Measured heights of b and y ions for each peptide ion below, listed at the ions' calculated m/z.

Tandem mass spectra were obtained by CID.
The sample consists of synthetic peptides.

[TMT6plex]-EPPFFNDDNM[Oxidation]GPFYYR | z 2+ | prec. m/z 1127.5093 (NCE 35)
359.213  15 [b(1)]
456.266  2 [b(2)]
501.246  2 [y(3)]
700.387  3 [b(4)]
745.367  3 [y(5)]
802.388  7 [y(6)]
847.455  3 [b(5)]
899.880  2 [y(14)^2]
948.406  100 [y(15)^2]
961.498  2 [b(6)]
1063.467  28 [y(8)]
1076.525  20 [b(7)]
1178.494  15 [y(9)]
1191.552  34 [b(8)]
1293.521  2 [y(10)]
1305.595  3 [b(9)]
1407.563  3 [y(11)]
1452.630  2 [b(10)]
1509.652  1 [b(11)]
1554.632  3 [y(12)]
1701.700  1 [y(13)]
1798.753  2 [y(14)]
1895.806  19 [y(15)]

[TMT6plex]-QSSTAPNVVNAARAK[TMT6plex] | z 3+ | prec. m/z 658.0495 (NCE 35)
302.211  1 [y(3)^2]
358.229  16 [b(1)]
373.248  3 [y(5)^2]
376.276  13 [y(1)]
430.269  3 [y(6)^2]
445.261  7 [b(2)]
447.313  17 [y(2)]
479.803  5 [y(7)^2]
529.338  5 [y(8)^2]
532.293  6 [b(3)]
586.359  10 [y(9)^2]
603.414  3 [y(3)]
633.341  13 [b(4)]
634.885  42 [y(10)^2]
670.404  11 [y(11)^2]
674.451  4 [y(4)]
704.378  34 [b(5)]
720.928  15 [y(12)^2]
745.488  3 [y(5)]
763.418  14 [b(13)^2]
764.444  27 [y(13)^2]
798.936  13 [b(14)^2]
801.430  3 [b(6)]
807.960  100 [y(14)^2]
859.531  11 [y(6)]
915.473  14 [b(7)]
958.600  9 [y(7)]
1014.542  8 [b(8)]
1057.668  2 [y(8)]
1113.610  5 [b(9)]
1227.653  1 [b(10)]
1268.764  14 [y(10)]
1339.801  1 [y(11)]

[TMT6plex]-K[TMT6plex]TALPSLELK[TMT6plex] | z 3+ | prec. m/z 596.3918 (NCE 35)
294.218  3 [b(1)^2]
344.742  11 [b(2)^2]
366.247  21 [y(4)^2]
376.276  25 [y(1)]
380.260  79 [b(3)^2]
436.802  100 [b(4)^2]
458.289  17 [y(6)^2]
485.328  8 [b(5)^2]
489.360  36 [y(2)]
514.831  9 [y(7)^2]
528.845  34 [b(6)^2]
585.387  16 [b(7)^2]
600.874  1 [y(9)^2]
618.402  28 [y(3)]
649.908  56 [b(8)^2]
688.476  2 [b(2)]
706.450  16 [b(9)^2]
731.486  14 [y(4)]
759.513  9 [b(3)]
818.518  15 [y(5)]
872.597  29 [b(4)]
915.571  69 [y(6)]
1028.655  5 [y(7)]
1099.692  2 [y(8)]
1200.740  2 [y(9)]